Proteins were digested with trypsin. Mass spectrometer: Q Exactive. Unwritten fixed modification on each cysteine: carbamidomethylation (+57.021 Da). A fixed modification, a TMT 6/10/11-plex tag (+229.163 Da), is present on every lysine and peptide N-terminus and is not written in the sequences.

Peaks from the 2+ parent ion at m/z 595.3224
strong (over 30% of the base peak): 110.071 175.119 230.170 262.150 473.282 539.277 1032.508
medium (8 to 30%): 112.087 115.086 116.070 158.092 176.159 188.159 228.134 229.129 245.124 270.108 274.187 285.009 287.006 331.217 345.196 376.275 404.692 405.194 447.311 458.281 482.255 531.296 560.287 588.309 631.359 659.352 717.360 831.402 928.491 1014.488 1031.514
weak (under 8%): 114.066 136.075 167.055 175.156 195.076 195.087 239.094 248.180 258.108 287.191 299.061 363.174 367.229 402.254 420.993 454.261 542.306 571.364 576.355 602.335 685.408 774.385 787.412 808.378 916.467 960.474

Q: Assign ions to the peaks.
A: 175.119 [y1 +R]; 473.282 [y5]; 588.309 [y6 +D]; 659.352 [y7 +A]; 331.217 [b1 +T]; 402.254 [b2 +A]; 531.296 [b3 +E]; 602.335 [b4 +A]; 717.360 [b5 +D]; 774.385 [b6 +G]; 831.402 [b7 +G]; 158.092 [y1-NH3]; 229.129 [y2-NH3]; 228.134 [internal GGL]; 112.087 [immonium R-NH3]; 230.170 [whole tag]

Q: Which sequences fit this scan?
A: TAEADGGLAR
Confidence: 99%

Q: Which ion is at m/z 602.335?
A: The peak at m/z 602.335 belongs to b4, i.e. the first 4 residues (TAEA), charge 1+.